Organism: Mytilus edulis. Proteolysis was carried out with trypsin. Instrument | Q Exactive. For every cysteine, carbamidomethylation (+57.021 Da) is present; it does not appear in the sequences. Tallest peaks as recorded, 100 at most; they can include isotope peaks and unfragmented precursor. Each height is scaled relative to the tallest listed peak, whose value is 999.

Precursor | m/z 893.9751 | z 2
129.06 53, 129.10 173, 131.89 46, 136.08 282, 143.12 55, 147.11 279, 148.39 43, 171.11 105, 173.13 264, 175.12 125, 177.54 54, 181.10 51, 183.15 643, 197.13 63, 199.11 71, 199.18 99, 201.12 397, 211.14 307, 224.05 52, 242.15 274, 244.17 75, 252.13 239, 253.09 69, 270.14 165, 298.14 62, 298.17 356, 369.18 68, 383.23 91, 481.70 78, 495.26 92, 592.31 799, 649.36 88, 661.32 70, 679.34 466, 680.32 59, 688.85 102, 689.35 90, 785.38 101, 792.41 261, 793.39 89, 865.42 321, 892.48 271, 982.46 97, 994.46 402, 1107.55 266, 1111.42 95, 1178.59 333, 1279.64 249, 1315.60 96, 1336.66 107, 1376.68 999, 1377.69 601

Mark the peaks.
y1 = 147.11 | y5 = 495.26 | y6 = 592.31 | y7 = 679.34 | y8 = 865.42 | y9 = 994.46 | y10 = 1107.55 | y11 = 1178.59 | y12 = 1279.64 | y13 = 1376.68 | y13^2+ = 688.85 | b2 = 201.12 | b3 = 298.17 | y1-H2O = 129.10 | y7-H2O = 661.32 | y13-NH3^2+ = 680.32 | a2 = 173.13 | internal PT-CO = 171.11 | internal PT-H2O = 181.10 | internal LP-CO = 183.15 | internal PT = 199.11 | internal LP = 211.14 | internal PTA-H2O = 252.13 | internal PTA = 270.14 | internal IPTA = 383.23 | y13^2+ isotope = 689.35 | y13 isotope = 1377.69

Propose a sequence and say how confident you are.
SLPIPTAIEWSPSFGGK
Confidence: 0.99

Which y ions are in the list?
y1, y5, y6, y7, y8, y9, y10, y11, y12 and y13.

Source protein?
WDR11 (MEDL_20046, A0A8S3RBU1), residues 543 to 559.

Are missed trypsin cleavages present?
Zero.

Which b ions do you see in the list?
b2 and b3.